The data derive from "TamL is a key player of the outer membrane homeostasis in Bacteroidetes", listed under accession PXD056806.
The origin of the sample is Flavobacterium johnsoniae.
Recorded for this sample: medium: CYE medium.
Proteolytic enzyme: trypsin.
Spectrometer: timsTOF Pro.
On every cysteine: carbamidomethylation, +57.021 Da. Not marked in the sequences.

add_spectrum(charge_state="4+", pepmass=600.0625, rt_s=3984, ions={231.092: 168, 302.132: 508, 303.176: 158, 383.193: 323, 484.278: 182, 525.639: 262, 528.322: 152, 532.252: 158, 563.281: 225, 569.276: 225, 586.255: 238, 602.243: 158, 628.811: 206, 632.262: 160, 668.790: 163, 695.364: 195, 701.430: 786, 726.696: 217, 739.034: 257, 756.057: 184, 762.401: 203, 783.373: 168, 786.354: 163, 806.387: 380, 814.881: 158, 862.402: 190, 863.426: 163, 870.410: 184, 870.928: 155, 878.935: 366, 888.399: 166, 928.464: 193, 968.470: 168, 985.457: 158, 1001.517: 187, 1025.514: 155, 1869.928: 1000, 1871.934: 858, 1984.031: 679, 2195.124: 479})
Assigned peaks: 701.430 -> y6, 1001.517 -> y9 +GEN, 878.935 -> y15^2+, 1869.928 -> y16 +L, 695.364 -> y18^3+ +TL, 806.387 -> y14-17^2+, 870.410 -> y15-17^2+, 2195.124 -> y19-18, 783.373 -> b14-17^2+
Proposed sequence: LAETLLQLHDDFGENPDKTLK (probable)
Molecular formula: C106H169N27O36
Calculated monoisotopic mass: 2396.2224 Da
Mass error: -0.6 ppm
Intensity explained: 34%
Taxon: Flavobacterium johnsoniae
Measured neutral mass: 2396.221 Da